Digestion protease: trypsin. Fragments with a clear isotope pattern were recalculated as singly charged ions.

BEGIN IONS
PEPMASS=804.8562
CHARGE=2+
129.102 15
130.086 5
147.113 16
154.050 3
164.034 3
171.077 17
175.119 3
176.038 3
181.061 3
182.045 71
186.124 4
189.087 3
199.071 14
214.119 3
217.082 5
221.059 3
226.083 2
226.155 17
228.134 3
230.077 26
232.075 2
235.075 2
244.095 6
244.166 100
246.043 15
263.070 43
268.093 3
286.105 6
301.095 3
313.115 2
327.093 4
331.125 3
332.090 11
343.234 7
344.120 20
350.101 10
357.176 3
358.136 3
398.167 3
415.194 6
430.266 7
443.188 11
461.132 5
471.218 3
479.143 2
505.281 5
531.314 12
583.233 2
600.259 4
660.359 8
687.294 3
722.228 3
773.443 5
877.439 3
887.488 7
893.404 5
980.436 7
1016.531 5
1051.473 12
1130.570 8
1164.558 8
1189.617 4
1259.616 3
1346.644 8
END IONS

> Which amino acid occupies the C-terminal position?
Lysine [K].

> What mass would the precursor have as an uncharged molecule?
The neutral mass is 1607.698 Da, from (m/z − 1.00728) × 2.

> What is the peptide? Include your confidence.
1. DM[Oxidation]SENENLETSVPK - 99%

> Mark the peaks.
129.102,y1-H2O
130.086,y1-NH3
147.113,y1
171.077,internal-TS-H2O
189.087,internal-TS
199.071,b2-CH4SO
217.082,internal-SE
226.083,internal-EN-H2O
226.155,y2-H2O
228.134,internal-NL
235.075,a2
244.095,internal-EN
244.166,y2
263.070,b2
286.105,b3-CH4SO
313.115,internal-SEN-H2O
331.125,internal-SEN
332.090,b3-H2O
343.234,y3
350.101,b3
357.176,internal-ENL
358.136,internal-NEN
430.266,y4
461.132,b4-H2O
471.218,internal-NENL
479.143,b4
531.314,y5
660.359,y6
722.228,b6
773.443,y7
887.488,y8
1016.531,y9
1130.570,y10
1259.616,y11
1346.644,y12

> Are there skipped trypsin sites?
Missed sites: 0.